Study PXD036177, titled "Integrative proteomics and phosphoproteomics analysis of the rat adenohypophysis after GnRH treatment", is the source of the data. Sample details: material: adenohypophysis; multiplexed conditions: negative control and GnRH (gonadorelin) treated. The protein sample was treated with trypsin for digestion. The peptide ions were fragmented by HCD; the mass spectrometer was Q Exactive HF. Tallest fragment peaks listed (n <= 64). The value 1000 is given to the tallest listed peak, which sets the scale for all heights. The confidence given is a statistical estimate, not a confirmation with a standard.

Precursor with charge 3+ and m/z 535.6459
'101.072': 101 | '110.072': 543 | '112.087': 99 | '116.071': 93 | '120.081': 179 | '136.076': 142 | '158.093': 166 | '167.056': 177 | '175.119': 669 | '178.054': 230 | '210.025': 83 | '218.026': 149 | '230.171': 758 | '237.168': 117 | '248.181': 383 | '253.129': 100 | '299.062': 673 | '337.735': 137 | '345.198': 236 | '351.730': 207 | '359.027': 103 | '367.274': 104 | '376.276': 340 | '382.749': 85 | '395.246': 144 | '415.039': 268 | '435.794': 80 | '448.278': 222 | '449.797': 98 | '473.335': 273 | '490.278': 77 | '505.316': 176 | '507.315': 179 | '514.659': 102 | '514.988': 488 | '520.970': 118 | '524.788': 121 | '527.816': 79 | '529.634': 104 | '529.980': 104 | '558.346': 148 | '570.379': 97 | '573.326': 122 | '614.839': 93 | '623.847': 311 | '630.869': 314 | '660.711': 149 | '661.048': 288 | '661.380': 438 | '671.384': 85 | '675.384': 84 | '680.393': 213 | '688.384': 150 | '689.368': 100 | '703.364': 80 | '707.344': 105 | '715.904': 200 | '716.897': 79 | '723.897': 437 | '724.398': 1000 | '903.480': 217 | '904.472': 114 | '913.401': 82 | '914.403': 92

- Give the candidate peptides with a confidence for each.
  (tmt)-DK(tmt)PVSC(cam)TLAR
P(correct): 0.99

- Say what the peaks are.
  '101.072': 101 ? | '110.072': 543 ? | '112.087': 99 imm(R-NH3) | '116.071': 93 ? | '120.081': 179 ? | '136.076': 142 ? | '158.093': 166 y1-NH3 | '167.056': 177 ? | '175.119': 669 y1 | '178.054': 230 ? | '210.025': 83 ? | '218.026': 149 ? | '230.171': 758 cleaved tag | '237.168': 117 ? | '248.181': 383 ? | '253.129': 100 ? | '299.062': 673 ? | '337.735': 137 ? | '345.198': 236 b1 | '351.730': 207 b2²⁺ | '359.027': 103 ? | '367.274': 104 ? | '376.276': 340 ? | '382.749': 85 ? | '395.246': 144 ? | '415.039': 268 ? | '435.794': 80 ? | '448.278': 222 ? | '449.797': 98 b4²⁺ | '473.335': 273 ? | '490.278': 77 ? | '505.316': 176 ? | '507.315': 179 ? | '514.659': 102 ? | '514.988': 488 ? | '520.970': 118 ? | '524.788': 121 ? | '527.816': 79 ? | '529.634': 104 p-H2O³⁺ | '529.980': 104 p-NH3³⁺ | '558.346': 148 ? | '570.379': 97 ? | '573.326': 122 b6²⁺ | '614.839': 93 b7-H2O²⁺ | '623.847': 311 b7²⁺ | '630.869': 314 y9²⁺ | '660.711': 149 ? | '661.048': 288 ? | '661.380': 438 ? | '671.384': 85 b8-H2O²⁺ | '675.384': 84 ? | '680.393': 213 b8²⁺ | '688.384': 150 ? | '689.368': 100 ? | '703.364': 80 ? | '707.344': 105 y6 | '715.904': 200 b9²⁺ | '716.897': 79 ? | '723.897': 437 ? | '724.398': 1000 ? | '903.480': 217 y8 | '904.472': 114 ? | '913.401': 82 ? | '914.403': 92 ?

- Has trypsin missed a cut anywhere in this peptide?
  No.

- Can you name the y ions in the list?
  y1, y6, y8 and y9.